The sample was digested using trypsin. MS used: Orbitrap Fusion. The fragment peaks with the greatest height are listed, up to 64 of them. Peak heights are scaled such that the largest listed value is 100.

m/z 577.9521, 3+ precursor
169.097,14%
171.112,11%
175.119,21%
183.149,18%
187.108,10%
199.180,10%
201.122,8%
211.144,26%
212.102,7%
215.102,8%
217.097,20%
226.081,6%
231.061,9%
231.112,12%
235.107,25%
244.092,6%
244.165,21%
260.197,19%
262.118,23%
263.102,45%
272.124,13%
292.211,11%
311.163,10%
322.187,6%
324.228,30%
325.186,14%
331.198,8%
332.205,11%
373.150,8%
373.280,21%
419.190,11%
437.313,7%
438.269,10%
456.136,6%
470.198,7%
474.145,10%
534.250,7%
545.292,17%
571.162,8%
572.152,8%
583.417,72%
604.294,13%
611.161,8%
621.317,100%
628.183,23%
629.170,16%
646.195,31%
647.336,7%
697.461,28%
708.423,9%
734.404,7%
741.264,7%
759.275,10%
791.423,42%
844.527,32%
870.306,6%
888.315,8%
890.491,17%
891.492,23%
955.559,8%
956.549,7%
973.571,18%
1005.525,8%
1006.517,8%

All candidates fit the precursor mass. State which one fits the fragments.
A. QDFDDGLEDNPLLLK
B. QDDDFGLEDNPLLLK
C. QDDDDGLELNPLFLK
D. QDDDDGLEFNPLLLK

Chosen: D (QDDDDGLEFNPLLLK). A count of matched b and y ions gives 6 for A, 7 for B, 8 for C and 12 for D.

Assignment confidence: 0.99
Assignments:
* 260.197 = y2+
* 373.280 = y3+
* 583.417 = y5+
* 292.211 = y5++
* 697.461 = y6+
* 844.527 = y7+
* 973.571 = y8+
* 244.092 = b2+
* 474.145 = b4+
* 646.195 = b6+
* 759.275 = b7+
* 888.315 = b8+
* 955.559 = y8-H2O+
* 956.549 = y8-NH3+
* 226.081 = b2-H2O+
* 456.136 = b4-H2O+
* 571.162 = b5-H2O+
* 628.183 = b6-H2O+
* 629.170 = b6-NH3+
* 741.264 = b7-H2O+
* 870.306 = b8-H2O+
* 324.228 = PLL internal
* 325.186 = NPL internal
* 437.313 = PLLL internal
* 438.269 = NPLL internal
Probable co-eluting peptide: FDVGLPAMFR [z=2] - y1+ 175.119, b2+ 263.102, y2+ 322.187, b4+ 419.190, y5+ 621.317, y6+ 734.404, y7+ 791.423, y8+ 890.491